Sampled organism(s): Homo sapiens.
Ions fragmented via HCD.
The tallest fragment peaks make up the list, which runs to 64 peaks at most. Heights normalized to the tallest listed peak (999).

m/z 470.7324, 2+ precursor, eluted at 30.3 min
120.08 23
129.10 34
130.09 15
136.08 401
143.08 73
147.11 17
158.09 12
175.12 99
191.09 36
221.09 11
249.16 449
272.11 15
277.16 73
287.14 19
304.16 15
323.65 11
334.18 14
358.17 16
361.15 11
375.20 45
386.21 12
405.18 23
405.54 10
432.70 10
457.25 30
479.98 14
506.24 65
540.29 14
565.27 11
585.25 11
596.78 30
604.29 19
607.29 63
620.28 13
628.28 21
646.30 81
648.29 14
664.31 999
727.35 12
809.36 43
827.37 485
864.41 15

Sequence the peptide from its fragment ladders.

For precursor m/z 470.7324 and charge 2+: neutral mass 939.450 Da.

y ions, from the C-terminus, starting at water plus a proton (19.018):
y1 175.12: +156.10 = R
y2 304.16: +129.04 = E
y3 375.20: +71.04 = A
y4 506.24: +131.04 = M
y5 607.29: +101.05 = T
y6 664.31: +57.02 = G
y7 827.37: +163.06 = Y
From the last y ion up to MH+: 113.09 = L/I

b ladder, read from the N-terminal end, beginning with a proton (1.007):
b2 277.16: +276.15 = a gap that fits L/I + Y (order open)
b3 334.18: +57.02 = G

The match is IYGTMAER (calculated mass 939.448 Da). Caveat: nothing in these steps tells L from I.

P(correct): 99%
Assignments:
136.08,Imm-Y
158.09,y1-NH3
175.12,y1
221.09,internal YG
249.16,a2
277.16,b2
287.14,y2-NH3
304.16,y2
323.65,y6-H2O++
334.18,b3
358.17,y3-NH3
361.15,internal GTMA
375.20,y3
405.18,y7-H2O++
506.24,y4
607.29,y5
646.30,y6-H2O
664.31,y6
809.36,y7-H2O
827.37,y7